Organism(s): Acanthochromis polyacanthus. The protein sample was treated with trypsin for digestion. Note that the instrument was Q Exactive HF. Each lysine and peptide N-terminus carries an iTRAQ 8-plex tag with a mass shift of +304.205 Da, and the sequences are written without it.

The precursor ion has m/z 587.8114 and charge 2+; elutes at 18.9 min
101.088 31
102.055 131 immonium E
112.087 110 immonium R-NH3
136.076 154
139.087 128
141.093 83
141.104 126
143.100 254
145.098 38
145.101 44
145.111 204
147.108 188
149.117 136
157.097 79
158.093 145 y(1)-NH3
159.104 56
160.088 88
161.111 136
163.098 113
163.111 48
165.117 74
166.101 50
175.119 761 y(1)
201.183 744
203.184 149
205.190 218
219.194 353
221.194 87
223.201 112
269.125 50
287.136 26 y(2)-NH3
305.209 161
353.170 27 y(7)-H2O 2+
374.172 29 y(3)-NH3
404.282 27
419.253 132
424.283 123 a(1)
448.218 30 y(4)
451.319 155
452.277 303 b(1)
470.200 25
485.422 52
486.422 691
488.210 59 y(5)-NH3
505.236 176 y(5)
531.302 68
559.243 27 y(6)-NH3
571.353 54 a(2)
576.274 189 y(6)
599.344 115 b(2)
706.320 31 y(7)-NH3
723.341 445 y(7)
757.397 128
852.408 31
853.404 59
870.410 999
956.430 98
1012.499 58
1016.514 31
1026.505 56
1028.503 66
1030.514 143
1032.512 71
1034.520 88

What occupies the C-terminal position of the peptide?
R = arginine.

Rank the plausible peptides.
FFAGGSER
Confidence: 99%

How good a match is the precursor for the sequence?
Theory gives m/z 587.8115; the error is then -0.2 ppm.